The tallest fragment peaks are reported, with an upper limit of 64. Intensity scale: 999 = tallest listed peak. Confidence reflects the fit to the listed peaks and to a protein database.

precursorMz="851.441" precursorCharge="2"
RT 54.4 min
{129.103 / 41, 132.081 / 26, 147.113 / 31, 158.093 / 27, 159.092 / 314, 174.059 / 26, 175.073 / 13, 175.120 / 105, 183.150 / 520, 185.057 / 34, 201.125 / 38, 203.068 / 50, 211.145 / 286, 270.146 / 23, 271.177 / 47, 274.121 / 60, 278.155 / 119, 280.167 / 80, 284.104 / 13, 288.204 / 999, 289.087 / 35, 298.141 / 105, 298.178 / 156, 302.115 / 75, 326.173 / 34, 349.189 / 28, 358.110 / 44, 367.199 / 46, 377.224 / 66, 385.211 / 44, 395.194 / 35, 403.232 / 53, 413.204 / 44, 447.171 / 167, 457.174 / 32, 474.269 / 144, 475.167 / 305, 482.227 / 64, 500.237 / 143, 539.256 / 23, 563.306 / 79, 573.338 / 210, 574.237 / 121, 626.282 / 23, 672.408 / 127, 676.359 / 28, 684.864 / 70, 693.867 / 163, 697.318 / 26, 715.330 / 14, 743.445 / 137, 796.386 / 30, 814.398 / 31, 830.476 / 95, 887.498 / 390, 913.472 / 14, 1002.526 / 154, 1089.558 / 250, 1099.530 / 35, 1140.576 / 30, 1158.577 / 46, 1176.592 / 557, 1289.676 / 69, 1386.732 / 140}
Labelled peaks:
175.120: y1 +R
288.204: y2 +L
403.232: y3 +D
474.269: y4 +A
573.338: y5 +V
672.408: y6 +V
743.445: y7 +A
830.476: y8 +S
887.498: y9 +G
1002.526: y10 +D
1089.558: y11 +S
1176.592: y12 +S
1289.676: y13 +L
1386.732: y14 +P
693.867: y14^2
203.068: b2 +DS
413.204: b4 +IP
158.093: y1-NH3
271.177: y2-NH3
1158.577: y12-H2O
684.864: y14-H2O^2
185.057: b2-H2O
298.141: b3-H2O
395.194: b4-H2O
175.073: a2
385.211: a4
183.150: int IP-CO
201.125: int SI
211.145: int IP
280.167: int SIP-H2O
298.178: int SIP
500.237: int PLSSD
Sequences that fit:
1) DSIPLSSDGSAVVADLR (confidence 0.99)
Molecular formula: C71H120N20O28 | Theoretical neutral mass: 1700.8581 Da | Matched intensity: 73% | Bond coverage: 15 of 16 | Source protein: Small RNA 2'-O-methyltransferase (HENMT1, Q5T8I9) | Protein positions: 368-384 | Species: Homo sapiens | Order taken from the database: D1-S2

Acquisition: The analysed material came from Homo sapiens. Acquired with HCD fragmentation.